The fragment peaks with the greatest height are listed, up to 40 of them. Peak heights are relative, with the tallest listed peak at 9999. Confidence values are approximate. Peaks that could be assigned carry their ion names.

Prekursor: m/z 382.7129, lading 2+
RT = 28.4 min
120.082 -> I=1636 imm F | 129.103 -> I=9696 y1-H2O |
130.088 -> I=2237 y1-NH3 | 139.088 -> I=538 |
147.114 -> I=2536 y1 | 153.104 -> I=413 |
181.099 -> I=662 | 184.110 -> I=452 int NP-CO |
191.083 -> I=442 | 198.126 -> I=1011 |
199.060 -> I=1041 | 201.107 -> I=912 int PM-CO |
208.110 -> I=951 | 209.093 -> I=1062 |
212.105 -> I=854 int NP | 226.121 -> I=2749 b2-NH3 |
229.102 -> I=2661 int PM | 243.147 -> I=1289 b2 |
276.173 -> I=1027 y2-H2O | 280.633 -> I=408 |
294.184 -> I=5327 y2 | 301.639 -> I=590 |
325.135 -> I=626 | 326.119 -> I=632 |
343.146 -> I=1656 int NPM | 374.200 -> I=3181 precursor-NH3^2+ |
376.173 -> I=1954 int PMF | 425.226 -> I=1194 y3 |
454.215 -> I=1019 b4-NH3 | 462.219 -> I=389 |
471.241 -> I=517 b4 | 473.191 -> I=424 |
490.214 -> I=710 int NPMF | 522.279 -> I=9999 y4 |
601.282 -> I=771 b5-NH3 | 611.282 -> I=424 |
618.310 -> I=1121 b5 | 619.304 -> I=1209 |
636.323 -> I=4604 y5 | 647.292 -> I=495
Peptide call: KNPMFK 0.99
PTMs: none
Molecular formula: C35H57N9O8S
Theoretical neutral mass: 763.4051 Da
Matched intensity: 84%
Protein match: Cobalamin binding intrinsic factor (CBLIF, P27352)
Position in protein: 353-358
Stretches of unproven order: none

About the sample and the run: This one is from Homo sapiens. The protease used was trypsin. MS2 fragmentation method: HCD.